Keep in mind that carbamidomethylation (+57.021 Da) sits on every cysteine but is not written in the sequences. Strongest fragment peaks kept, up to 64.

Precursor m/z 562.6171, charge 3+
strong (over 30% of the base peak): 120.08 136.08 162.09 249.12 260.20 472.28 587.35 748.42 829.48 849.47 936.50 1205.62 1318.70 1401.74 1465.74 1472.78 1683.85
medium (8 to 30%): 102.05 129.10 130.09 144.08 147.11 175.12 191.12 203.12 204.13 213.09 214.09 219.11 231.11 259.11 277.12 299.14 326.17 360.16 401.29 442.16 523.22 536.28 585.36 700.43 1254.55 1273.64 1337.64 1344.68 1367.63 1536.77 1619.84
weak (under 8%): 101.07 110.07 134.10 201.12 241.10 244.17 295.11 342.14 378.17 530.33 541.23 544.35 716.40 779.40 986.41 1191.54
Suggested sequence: YYDLSSQELGELIR, highly likely
Modifications: none; Chemical formula: C75H116N18O26; Calculated monoisotopic mass: 1684.8308 Da; Precursor error: -0.8 ppm; Intensity explained: 16%; Cleavages seen: 7 of 13; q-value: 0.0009; Order not shown by the fragments: Y1-D3, L4-Q7
Labelled peaks: 101.07: imm Q; 102.05: imm E; 136.08: imm Y; 175.12: y1; 299.14: a2; 401.29: y3; 442.16: b3; 530.33: y4; 587.35: y5; 700.43: y6; 829.48: y7; 986.41: b8

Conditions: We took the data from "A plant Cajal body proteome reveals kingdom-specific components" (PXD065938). The origin of the sample is Nicotiana benthamiana. Sample details: material: leaf nuclear fractions and isolated Cajal bodies; extract: fluorescence-activated sorted nuclei and particles, crosslink reversed; method: label-free, Orbitrap Exploris 480, top20 HCD; pooled peak list. The proteins had been digested by trypsin. Fragments with a clear isotope pattern were recalculated as singly charged ions.